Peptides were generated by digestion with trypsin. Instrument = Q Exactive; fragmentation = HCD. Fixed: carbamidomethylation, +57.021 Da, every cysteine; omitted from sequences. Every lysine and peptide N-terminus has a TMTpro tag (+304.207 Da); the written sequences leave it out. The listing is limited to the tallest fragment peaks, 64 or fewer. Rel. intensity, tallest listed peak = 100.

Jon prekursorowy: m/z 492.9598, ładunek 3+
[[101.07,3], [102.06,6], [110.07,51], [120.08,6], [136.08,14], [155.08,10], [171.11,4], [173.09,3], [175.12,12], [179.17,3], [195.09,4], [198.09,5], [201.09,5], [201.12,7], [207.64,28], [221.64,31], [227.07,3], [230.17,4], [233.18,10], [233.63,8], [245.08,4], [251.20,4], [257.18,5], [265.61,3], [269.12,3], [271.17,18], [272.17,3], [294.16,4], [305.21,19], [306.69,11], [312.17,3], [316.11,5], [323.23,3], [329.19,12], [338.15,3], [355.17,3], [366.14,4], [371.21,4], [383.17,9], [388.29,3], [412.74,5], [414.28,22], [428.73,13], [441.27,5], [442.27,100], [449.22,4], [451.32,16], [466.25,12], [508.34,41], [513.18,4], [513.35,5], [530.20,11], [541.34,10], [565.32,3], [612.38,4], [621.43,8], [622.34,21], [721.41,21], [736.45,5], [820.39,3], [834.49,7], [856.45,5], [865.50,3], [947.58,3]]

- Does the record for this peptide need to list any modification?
  Modifications to report: none.

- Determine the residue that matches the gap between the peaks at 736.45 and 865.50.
  They sit 129.05 apart, and that matches glutamate (E) (residue mass 129.04).

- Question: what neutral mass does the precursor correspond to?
  First m/z − 1.00728, then × 3: 1475.858 Da.

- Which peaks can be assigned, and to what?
  451.32: y1 +K, 508.34: y2 +G, 621.43: y3 +L, 736.45: y4 +D, 865.50: y5 +E, 442.27: b1 +H, 221.64: b1++, 541.34: b2 +V, 271.17: b2++, 612.38: b3 +A, 306.69: b3++, 371.21: b4++ +E, 856.45: b5 +D, 428.73: b5++, 414.28: a1, 513.35: a2, 171.11: int VA, 173.09: int AE-CO, 201.09: int AE, 227.07: int ED-H2O, 245.08: int ED, 316.11: int AED, 102.06: immonium E, 110.07: immonium H, 305.21: intact tag

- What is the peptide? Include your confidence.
  HVAEDLGK (0.99)

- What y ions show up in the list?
  y1, y2, y3, y4 and y5.

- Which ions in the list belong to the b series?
  b1, b2, b3, b4 and b5.

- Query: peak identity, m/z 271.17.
  m/z 271.17 represents b2++, namely the first 2 residues (HV), charge 2+.